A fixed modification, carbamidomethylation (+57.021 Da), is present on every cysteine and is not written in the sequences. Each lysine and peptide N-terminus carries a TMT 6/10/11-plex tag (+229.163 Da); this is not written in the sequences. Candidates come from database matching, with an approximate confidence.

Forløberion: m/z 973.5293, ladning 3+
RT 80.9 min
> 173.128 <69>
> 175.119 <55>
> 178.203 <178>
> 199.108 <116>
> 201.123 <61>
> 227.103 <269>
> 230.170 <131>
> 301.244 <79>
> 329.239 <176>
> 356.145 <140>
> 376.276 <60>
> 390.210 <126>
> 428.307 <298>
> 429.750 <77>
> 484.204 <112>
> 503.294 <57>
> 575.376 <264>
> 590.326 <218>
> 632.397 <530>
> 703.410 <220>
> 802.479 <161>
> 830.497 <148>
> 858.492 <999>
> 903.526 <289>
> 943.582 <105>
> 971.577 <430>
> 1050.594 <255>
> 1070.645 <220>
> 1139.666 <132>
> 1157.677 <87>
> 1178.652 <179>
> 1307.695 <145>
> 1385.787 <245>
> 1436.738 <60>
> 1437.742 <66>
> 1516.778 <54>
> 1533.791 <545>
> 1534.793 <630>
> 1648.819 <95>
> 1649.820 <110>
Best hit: VVFGPELVSLDPEEQFTVLSLSAGR
Estimated confidence: 0.99
Modifications: only the fixed ones; Calculated mass: 2917.5640 Da; Bonds covered: 21 of 24; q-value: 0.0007; Observed mass: 2917.566 Da; Order not fixed by the main ion series: P5-E6, S22-G24
Labelled peaks: 173.128 internal SL-28; 175.119 y1; 199.108 internal PE-28; 201.123 internal SL; 227.103 internal PE; 230.170 intact tag; 301.244 a1; 329.239 b1; 356.145 internal PEE; 390.210 y4; 428.307 b2; 484.204 internal PEEQ; 503.294 y5; 575.376 b3; 590.326 y6; 632.397 b4; 703.410 y7; 802.479 y8; 830.497 a6; 858.492 b6; 903.526 y9; 943.582 a7; 971.577 b7; 1050.594 y10; 1070.645 b8; 1139.666 b9-18; 1157.677 b9; 1178.652 y11; 1307.695 y12; 1385.787 b11; 1436.738 y13; 1437.742 y13+i; 1516.778 y14-17; 1533.791 y14; 1534.793 y14+i; 1648.819 y15; 1649.820 y15+i

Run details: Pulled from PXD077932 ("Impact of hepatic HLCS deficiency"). The material is from Mus musculus. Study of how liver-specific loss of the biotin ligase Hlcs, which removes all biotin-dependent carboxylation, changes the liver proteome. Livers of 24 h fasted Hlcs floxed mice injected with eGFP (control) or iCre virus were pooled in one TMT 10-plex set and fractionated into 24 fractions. Experimental condition: run type: fraction series; material: liver; genotype: Hlcs floxed; time: 24 h fasted; tmt mix: eGFP-injected control and iCre-injected Hlcs liver knockout; fraction: 9. The protein sample was treated with trypsin for digestion. Fragmentation by HCD; spectra measured on Orbitrap Fusion Lumos.